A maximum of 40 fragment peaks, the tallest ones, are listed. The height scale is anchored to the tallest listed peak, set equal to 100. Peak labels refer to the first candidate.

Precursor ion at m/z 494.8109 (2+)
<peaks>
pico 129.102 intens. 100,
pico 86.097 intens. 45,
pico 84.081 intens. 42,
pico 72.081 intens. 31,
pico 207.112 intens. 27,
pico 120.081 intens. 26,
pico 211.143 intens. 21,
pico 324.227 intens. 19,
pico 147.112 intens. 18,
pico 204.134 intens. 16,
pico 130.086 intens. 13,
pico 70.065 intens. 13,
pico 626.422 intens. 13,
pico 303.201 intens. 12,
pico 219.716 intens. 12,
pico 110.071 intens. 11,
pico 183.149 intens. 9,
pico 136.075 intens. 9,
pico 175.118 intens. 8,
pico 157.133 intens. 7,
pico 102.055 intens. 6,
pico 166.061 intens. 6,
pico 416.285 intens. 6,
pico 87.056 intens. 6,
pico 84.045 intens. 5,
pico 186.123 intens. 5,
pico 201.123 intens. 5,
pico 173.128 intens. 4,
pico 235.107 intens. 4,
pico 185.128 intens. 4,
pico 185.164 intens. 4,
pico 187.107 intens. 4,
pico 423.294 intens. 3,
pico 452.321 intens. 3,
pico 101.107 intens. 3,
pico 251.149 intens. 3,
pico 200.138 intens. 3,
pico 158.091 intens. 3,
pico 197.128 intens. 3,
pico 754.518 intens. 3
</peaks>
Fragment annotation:
129.102 → y1-H2O
86.097 → imm(L/I)
84.081 → imm(K-NH3)
72.081 → imm(V)
207.112 → a2
120.081 → imm(F)
211.143 → int. PI
324.227 → int. PII
147.112 → y1
204.134 → y2
130.086 → y1-NH3
70.065 → imm(P)
626.422 → y6
303.201 → y3
183.149 → int. PI-CO
416.285 → y4
186.123 → y2-H2O
235.107 → b2
187.107 → y2-NH3
423.294 → int. PIIV
452.321 → int. KPII
101.107 → imm(K)
754.518 → y7
Leading candidate: SFKPIIVGK (confidence 99%)
Elemental formula: C48H81N11O11 | Theoretical neutral mass: 987.6117 Da | Precursor mass error: -4.5 ppm | Intensity explained: 82% | Protein: Cation transporting ATPase, putative (PF3D7_0727800, Q8IBH9) | Position in protein: 148-156 | Precursor neutral mass: 987.607 Da

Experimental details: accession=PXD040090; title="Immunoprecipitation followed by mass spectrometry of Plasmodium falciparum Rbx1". Sampled organism(s): Plasmodium falciparum 3D7. Sample details: genotype: episomal PfRbx1-myc expression; treatment: Myc-Trap immunoprecipitation; extract: anti-Myc immunoprecipitate eluate. Digestion of the proteins employed trypsin. Run on Q Exactive HF, fragmented with HCD.